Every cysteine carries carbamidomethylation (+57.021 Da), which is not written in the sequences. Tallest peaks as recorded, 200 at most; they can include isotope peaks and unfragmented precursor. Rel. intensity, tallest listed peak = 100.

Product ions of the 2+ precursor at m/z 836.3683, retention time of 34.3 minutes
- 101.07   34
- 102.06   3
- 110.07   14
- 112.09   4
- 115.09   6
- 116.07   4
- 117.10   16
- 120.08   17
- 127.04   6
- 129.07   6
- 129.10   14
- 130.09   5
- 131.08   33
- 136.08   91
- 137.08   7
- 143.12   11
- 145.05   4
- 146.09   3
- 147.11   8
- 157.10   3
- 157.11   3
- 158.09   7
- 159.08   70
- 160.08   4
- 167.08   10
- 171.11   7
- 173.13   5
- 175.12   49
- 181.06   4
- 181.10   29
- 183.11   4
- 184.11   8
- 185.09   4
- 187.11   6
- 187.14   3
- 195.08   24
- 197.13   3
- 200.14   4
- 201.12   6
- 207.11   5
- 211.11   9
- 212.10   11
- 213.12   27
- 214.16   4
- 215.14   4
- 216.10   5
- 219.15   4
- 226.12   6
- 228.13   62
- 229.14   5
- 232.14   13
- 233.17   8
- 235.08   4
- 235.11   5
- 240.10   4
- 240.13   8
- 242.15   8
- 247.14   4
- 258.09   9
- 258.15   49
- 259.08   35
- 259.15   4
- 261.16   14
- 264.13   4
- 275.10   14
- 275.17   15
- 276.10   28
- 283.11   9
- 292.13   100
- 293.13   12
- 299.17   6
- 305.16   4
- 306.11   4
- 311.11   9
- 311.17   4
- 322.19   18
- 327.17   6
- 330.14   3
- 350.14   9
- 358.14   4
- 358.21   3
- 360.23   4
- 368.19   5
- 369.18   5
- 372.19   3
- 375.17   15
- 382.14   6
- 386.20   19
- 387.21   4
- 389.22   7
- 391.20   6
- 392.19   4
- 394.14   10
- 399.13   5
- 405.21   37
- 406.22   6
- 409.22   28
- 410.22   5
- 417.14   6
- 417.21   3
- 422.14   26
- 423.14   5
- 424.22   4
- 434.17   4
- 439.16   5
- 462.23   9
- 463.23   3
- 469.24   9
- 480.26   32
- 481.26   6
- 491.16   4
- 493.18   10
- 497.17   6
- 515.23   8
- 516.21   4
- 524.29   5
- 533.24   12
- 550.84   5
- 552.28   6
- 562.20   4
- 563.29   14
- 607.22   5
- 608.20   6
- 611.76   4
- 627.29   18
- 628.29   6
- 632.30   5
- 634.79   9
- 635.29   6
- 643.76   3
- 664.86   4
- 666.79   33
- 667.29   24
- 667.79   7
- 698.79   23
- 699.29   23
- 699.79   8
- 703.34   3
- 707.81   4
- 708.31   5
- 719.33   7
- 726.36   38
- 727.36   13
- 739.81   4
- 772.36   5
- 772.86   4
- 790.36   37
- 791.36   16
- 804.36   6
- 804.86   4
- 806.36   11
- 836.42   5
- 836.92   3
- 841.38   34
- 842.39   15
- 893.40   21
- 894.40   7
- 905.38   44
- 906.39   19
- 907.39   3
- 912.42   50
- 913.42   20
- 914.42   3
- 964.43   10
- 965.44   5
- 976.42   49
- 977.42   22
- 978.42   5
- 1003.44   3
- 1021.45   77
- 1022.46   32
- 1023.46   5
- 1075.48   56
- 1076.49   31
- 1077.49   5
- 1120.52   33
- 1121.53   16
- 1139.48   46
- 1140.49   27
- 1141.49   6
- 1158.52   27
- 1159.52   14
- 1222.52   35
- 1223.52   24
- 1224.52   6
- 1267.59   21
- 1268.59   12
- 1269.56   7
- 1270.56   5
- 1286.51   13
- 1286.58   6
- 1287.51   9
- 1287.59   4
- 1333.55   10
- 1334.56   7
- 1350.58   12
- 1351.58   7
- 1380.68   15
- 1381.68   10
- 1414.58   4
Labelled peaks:
* 101.07 = immonium Q
* 112.09 = immonium R-NH3
* 120.08 = immonium F
* 131.08 = a2
* 136.08 = immonium Y
* 137.08 = immonium Y M+1
* 157.11 = y1-H2O
* 158.09 = y1-NH3
* 159.08 = b2
* 160.08 = b2 M+1
* 175.12 = y1
* 240.13 = b3-H2O
* 258.15 = b3
* 259.15 = b3 M+1
* 299.17 = internal AVQ
* 305.16 = y2-NH3
* 306.11 = internal M[Oxidation]AS
* 322.19 = y2
* 350.14 = internal YAD
* 358.21 = a4
* 368.19 = b4-H2O
* 369.18 = b4-NH3
* 375.17 = internal VQM[Oxidation]
* 382.14 = internal M[Oxidation]YA
* 386.20 = b4
* 387.21 = b4 M+1
* 392.19 = y3-NH3
* 409.22 = y3
* 410.22 = y3 M+1
* 439.16 = internal QM[Oxidation]Y
* 469.24 = b5-CH4SO
* 480.26 = y4
* 481.26 = y4 M+1
* 497.17 = internal M[Oxidation]YAD
* 515.23 = b5-H2O
* 516.21 = b5-NH3
* 533.24 = b5
* 563.29 = y5-CH4SO
* 611.76 = y10-CH4SO^2
* 627.29 = y5
* 628.29 = y5 M+1
* 632.30 = b6-CH4SO
* 643.76 = y10^2
* 698.79 = y11-H2O^2
* 699.29 = y11-H2O^2 M+1
* 699.79 = y11-H2O^2 M+2
* 703.34 = b7-CH4SO
* 726.36 = y6-CH4SO
* 727.36 = y6-CH4SO M+1
* 790.36 = y6
* 791.36 = y6 M+1
* 804.36 = p-CH4SO^2
* 804.86 = p-CH4SO^2 M+1
* 841.38 = y7-CH4SO
* 842.39 = y7-CH4SO M+1
* 905.38 = y7
* 906.39 = y7 M+1
* 907.39 = y7 M+2
* 912.42 = y8-CH4SO
* 913.42 = y8-CH4SO M+1
* 914.42 = y8-CH4SO M+2
* 976.42 = y8
* 977.42 = y8 M+1
* 978.42 = y8 M+2
* 1075.48 = y9-CH4SO
* 1076.49 = y9-CH4SO M+1
* 1077.49 = y9-CH4SO M+2
* 1139.48 = y9
* 1140.49 = y9 M+1
* 1141.49 = y9 M+2
* 1222.52 = y10-CH4SO
* 1223.52 = y10-CH4SO M+1
* 1224.52 = y10-CH4SO M+2
* 1286.51 = y10
* 1287.51 = y10 M+1
* 1350.58 = y11-CH4SO
* 1351.58 = y11-CH4SO M+1
* 1414.58 = y11
Best candidate: SAVQM[Oxidation]YADYM[Oxidation]ASFR
Match confidence: almost certain, 99%
PTMs: oxidation on M5 and oxidation on M10; Elemental formula: C72H106N18O24S2; Calculated monoisotopic mass: 1670.7069 Da; Intensity explained: 50%

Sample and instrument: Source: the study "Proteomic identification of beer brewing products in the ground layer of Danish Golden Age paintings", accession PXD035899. Palaeoproteomic analysis of the ground layer of canvas paintings from the Danish Golden Age, to identify the protein-based materials used. Samples from ten paintings were digested and measured by LC-MS/MS alongside laboratory blanks, and the data were also processed with a metabolomics workflow. The sample: material: painting ground layer (canvas). Proteins were cut into peptides with trypsin. Spectra were acquired by HCD fragmentation; the instrument was Q Exactive HF.